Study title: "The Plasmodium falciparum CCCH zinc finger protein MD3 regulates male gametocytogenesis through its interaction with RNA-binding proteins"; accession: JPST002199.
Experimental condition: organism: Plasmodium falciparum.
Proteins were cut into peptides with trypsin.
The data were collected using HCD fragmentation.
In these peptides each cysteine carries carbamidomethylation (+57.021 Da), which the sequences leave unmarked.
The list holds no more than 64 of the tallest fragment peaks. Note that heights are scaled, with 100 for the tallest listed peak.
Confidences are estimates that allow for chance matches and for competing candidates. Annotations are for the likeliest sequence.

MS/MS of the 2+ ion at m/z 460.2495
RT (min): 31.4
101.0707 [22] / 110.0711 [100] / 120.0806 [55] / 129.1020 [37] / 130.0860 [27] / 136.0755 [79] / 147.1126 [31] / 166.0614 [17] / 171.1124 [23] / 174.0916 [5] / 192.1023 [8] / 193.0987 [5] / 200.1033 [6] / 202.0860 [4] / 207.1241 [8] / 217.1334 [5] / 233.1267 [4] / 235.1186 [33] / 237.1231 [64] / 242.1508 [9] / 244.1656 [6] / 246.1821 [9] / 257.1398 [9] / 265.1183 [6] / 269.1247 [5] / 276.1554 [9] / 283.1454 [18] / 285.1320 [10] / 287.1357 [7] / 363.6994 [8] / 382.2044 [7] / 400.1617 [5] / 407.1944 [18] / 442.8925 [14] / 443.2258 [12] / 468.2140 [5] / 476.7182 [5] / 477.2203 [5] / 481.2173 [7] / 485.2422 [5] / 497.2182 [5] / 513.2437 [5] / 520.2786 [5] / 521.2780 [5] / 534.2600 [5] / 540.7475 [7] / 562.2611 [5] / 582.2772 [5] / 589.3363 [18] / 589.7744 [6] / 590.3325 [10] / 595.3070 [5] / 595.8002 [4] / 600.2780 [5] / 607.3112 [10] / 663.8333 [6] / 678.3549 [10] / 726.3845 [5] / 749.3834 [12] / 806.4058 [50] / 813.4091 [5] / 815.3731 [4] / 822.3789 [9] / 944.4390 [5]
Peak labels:
806.4058  y8+
129.1020  y1-H2O+
147.1126  y1+
130.0860  y1-NH3+
171.1124  b2+
407.1944  y3+
749.3834  y7+
607.3112  y5+
276.1554  y2+
242.1508  b3+
287.1357  internal GAAS
382.2044  b5-H2O+
200.1033  internal GAA
520.2786  y4+
Assignment: IGAASIMEK, 99%
Modifications: none
Elemental formula: C39H70N10O13S
Precursor error: -0.0 ppm
Termini: one end was not made by the enzyme
Order not shown by the fragments: none